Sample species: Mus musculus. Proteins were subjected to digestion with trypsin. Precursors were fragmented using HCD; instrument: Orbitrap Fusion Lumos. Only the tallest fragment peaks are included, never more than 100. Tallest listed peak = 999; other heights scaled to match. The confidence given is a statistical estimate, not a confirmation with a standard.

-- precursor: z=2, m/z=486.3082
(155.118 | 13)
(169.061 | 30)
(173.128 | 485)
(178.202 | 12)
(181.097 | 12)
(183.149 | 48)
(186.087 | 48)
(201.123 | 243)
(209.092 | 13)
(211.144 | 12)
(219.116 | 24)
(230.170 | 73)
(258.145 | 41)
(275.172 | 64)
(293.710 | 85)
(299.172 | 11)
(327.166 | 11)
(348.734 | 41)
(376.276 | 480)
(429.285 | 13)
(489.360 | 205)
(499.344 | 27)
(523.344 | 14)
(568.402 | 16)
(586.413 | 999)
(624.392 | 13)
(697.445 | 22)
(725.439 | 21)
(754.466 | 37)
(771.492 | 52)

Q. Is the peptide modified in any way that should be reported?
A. Yes. The peptide carries the following: a TMT 6/10/11-plex tag on K7.

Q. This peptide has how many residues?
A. A total of 7 residues.

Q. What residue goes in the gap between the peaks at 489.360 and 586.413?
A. They sit 97.053 apart, and that matches proline (P) (residue mass 97.053).

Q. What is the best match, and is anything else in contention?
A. SLGQPIK(+229.16) (very high)

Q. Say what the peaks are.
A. 173.128 = a2, 183.149 = int. PI-CO, 186.087 = int. GQ, 201.123 = b2, 211.144 = int. PI, 230.170 = tag ion, 258.145 = b3, 299.172 = int. LGQ, 376.276 = y1, 489.360 = y2, 568.402 = y3-H2O, 586.413 = y3, 697.445 = y4-NH3, 754.466 = y5-NH3, 771.492 = y5